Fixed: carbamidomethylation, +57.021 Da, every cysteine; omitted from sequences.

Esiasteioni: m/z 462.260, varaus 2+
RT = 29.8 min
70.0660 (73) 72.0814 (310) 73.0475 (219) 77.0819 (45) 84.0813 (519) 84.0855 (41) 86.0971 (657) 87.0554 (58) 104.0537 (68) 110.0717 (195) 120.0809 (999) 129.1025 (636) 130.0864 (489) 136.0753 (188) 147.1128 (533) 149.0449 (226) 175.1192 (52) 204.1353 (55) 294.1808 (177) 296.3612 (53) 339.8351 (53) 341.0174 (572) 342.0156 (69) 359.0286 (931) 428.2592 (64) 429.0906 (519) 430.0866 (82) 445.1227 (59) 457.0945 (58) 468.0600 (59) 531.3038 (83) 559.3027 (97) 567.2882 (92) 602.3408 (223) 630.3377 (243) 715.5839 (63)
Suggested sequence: RASIMAFK
Match probability: 0.98
Formula: C41H70N12O10S
Monoisotopic mass: 922.5059 Da
Neutral mass: 922.505 Da
Assigned peaks: 120.0809 (immonium F) | 86.0971 (immonium L/I) | 129.1025 (y1-H2O) | 147.1128 (y1) | 84.0813 (immonium K-NH3) | 130.0864 (y1-NH3) | 630.3377 (b6) | 602.3408 (a6) | 294.1808 (y2) | 559.3027 (b5) | 531.3038 (a5) | 104.0537 (immonium M) | 428.2592 (b4)

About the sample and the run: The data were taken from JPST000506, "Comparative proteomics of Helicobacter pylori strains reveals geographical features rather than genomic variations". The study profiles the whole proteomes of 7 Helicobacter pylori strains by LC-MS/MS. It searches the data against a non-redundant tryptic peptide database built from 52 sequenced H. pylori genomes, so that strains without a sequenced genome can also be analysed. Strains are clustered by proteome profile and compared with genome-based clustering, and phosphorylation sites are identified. Sample details: organism: Helicobacter pylori. For digestion, trypsin was used.